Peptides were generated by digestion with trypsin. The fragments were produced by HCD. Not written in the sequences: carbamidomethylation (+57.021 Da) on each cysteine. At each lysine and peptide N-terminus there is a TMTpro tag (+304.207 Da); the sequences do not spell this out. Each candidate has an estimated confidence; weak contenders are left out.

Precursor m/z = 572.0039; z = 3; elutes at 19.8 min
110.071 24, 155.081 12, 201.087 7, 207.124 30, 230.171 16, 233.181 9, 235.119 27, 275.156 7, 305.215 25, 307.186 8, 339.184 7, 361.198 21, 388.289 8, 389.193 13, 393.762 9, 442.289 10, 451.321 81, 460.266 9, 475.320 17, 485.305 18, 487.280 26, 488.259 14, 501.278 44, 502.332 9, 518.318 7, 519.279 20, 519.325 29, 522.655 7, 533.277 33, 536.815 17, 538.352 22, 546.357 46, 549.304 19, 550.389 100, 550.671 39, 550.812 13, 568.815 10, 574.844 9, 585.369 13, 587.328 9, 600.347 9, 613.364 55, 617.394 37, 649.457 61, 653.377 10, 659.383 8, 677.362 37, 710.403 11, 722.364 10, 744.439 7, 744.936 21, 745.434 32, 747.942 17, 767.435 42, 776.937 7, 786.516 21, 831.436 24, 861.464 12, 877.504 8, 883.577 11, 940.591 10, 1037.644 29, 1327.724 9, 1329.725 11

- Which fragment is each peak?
  - 451.32: y1
- 550.39: y2
- 649.46: y3
- 786.52: y4
- 393.76: y4 2+
- 883.58: y5
- 442.29: y5 2+
- 940.59: y6
- 1037.64: y7
- 519.33: y7 2+
- 549.30: b2
- 677.36: b3
- 831.44: b5
- 533.28: b7 2+
- 574.84: y8-NH3 2+
- 485.31: b2-CH4SO
- 613.36: b3-CH4SO
- 767.44: b5-CH4SO
- 550.67: precursor-CH4SO 3+
- 389.19: PGPH internal
- 488.26: PGPHV internal
- 587.33: PGPHVV internal
- 110.07: Imm-H
- 305.22: cleaved tag

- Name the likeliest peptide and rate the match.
  PM[Oxidation]QPGPHVVK - 95%

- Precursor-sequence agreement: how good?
  Compared with the calculated m/z (572.0037), the error amounts to +0.3 ppm.

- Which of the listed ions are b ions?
  b2, b3, b5 and b7.

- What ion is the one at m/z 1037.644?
  That peak, m/z 1037.644, is y7: the last 7 residues (PGPHVVK), charge 1+.